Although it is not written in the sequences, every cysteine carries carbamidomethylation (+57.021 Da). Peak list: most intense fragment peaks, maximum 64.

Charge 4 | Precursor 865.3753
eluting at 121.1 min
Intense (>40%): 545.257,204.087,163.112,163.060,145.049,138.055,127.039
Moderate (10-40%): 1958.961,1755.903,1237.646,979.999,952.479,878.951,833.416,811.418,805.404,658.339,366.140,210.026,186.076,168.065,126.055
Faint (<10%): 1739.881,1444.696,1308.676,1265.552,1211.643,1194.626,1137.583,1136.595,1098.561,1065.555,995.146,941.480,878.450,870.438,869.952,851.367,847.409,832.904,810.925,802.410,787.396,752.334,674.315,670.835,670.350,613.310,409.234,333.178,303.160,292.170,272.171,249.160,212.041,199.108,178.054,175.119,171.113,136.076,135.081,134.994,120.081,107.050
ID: YLGN[+1702.5813]ATAIFFLPDEGK, probable
Elemental formula: C147H228N20O74; Calculated monoisotopic mass: 3457.4693 Da; Precursor mass error: +0.8 ppm; Explained intensity: 46%; Bond coverage: 9 of 15; Source protein: Alpha-1-antitrypsin (SERPINA1, P01009); Location: 268-283; Organism: Homo sapiens; Measured neutral mass: 3457.472 Da; Stretches of unproven order: Y1-A5, E14-K16
Peak identities: imm F (120.081) | imm Y (136.076) | HexNAc fragment oxonium (138.055) | HexNAc-2H2O oxonium (168.065) | LG internal (171.113) | HexNAc-H2O oxonium (186.076) | HexNAc oxonium (204.087) | a2+ (249.160) | y3+ (333.178) | HexHexNAc oxonium (366.140) | y5+ (545.257) | y6+ (658.339) | b7-NH3+ (674.315) | b8-NH3+ (787.396) | y7+ (805.404) | Y0++ (878.450) | Y0++ isotope (878.951) | y8+ (952.479) | Y1++ (979.999) | y9+ (1065.555) | b10+ (1098.561) | y10+ (1136.595) | b11-NH3+ (1194.626) | b11+ (1211.643) | y11+ (1237.646) | b12+ (1308.676) | Y0+ (1755.903) | Y1+ (1958.961)

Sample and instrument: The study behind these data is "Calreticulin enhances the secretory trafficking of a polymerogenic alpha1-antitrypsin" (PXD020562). This one is from Homo sapiens. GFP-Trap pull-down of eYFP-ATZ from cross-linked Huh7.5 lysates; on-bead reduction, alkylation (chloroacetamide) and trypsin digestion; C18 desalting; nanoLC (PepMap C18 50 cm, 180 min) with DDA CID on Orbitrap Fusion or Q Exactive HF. Sample details: strain: Huh7.5; material: hepatoma cells; treatment: transfected with eYFP-ATZ; extract: GFP-Trap pull-down of eYFP-ATZ. The digestion used trypsin. Fragmentation | HCD.